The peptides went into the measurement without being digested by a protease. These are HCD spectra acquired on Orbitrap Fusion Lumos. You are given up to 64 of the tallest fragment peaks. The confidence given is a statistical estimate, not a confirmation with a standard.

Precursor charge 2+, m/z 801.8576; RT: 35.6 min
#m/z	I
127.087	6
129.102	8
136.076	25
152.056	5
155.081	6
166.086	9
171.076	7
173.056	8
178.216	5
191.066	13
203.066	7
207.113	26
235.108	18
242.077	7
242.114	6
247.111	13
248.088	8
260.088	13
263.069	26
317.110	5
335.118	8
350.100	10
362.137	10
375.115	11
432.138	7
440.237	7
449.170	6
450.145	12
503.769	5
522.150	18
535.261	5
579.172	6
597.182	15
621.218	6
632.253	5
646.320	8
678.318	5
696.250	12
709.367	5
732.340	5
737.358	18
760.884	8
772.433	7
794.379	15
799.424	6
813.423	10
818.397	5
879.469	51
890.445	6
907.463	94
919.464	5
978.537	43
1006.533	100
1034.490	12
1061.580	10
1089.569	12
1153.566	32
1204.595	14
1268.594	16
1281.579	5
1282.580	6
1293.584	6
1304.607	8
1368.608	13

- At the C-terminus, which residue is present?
  Glycine, symbol G.

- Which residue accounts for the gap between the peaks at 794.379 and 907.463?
  Difference 113.084, in line with leucine or isoleucine (L/I) (residue mass 113.084).

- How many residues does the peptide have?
  A total of 16 residues.

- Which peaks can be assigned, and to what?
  {"136.076": "imm(Y)", "173.056": "y2-H2O", "191.066": "y2", "203.066": "internal DS", "207.113": "a2", "235.108": "b2", "242.077": "internal DSG-H2O", "247.111": "internal VM(ox)", "248.088": "y3", "260.088": "internal DSG", "263.069": "internal M(ox)D", "317.110": "y4-H2O", "335.118": "y4", "350.100": "internal M(ox)DS", "362.137": "internal VM(ox)D", "375.115": "internal DSGD", "432.138": "y5-H2O", "449.170": "internal VM(ox)DS", "450.145": "y5", "503.769": "b10^2+", "535.261": "b5", "579.172": "y6-H2O", "597.182": "y6", "632.253": "y7-CH4SO", "678.318": "b13^2+", "696.250": "y7", "709.367": "a7", "737.358": "b7", "794.379": "b8", "879.469": "a9", "890.445": "b9-NH3", "907.463": "b9", "978.537": "a10", "1006.533": "b10", "1089.569": "b11-CH4SO", "1153.566": "b11", "1204.595": "b12-CH4SO", "1268.594": "b12", "1281.579": "y13", "1282.580": "y13 iso1", "1304.607": "y14-CH4SO", "1368.608": "y14"}

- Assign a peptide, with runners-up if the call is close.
  1. YASGRTTGIVM(ox)DSGDG (confidence 99%)